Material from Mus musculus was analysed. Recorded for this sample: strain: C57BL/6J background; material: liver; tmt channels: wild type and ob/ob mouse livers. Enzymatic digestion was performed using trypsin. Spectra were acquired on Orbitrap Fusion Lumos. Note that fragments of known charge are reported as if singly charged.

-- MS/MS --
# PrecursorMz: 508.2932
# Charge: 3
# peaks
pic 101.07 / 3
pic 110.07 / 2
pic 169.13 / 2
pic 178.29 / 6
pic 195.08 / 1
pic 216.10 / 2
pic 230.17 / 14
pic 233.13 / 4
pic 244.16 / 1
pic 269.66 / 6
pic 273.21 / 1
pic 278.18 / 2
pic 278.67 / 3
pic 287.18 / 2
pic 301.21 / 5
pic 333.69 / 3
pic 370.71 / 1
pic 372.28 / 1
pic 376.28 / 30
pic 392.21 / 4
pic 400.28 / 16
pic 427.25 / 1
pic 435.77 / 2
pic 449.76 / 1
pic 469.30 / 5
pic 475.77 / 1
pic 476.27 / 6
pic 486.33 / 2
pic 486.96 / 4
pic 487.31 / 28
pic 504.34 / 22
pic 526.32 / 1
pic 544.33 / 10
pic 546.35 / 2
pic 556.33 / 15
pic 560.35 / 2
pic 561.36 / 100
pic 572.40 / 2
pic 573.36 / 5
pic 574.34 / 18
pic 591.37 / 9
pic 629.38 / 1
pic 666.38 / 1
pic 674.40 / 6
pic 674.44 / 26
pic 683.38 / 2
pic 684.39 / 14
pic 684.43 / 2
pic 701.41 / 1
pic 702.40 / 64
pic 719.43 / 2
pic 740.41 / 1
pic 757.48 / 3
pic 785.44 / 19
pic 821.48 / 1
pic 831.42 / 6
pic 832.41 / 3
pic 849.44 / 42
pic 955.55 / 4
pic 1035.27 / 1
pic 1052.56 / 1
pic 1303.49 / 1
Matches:
* (+229.16)-AVSSQM(+15.99)IGQK(+229.16) (almost certain, 99%)
Formula: C59[13C]8H117N15[15N]2O20S; Monoisotopic mass: 1521.8591 Da; Precursor mass error: -0.8 ppm; Matched intensity: 86%; Protein: Succinate--CoA ligase [ADP-forming] subunit beta, mitochondrial (Sucla2, Q9Z2I9); Location: 130-139; Precursor neutral mass: 1521.858 Da; Residues the ladder does not order: none
Peak identities:
101.07	Imm-Q
216.10	int(SQ)
230.17	tag ion
244.16	y2-NH3^2
273.21	a1
301.21	b1
372.28	a2
376.28	y1
400.28	b2
469.30	b3-H2O
486.33	y2-H2O
486.96	prec-CH4SO^3
487.31	b3
504.34	y2
544.33	y3-NH3
546.35	a4
556.33	b4-H2O
561.36	y3
574.34	b4
674.40	a5
674.44	y4
684.39	b5-H2O
702.40	b5
757.48	y5-CH4SO
785.44	b6-CH4SO
821.48	y5
831.42	b6-H2O
832.41	b6-NH3
849.44	b6
955.55	b8-CH4SO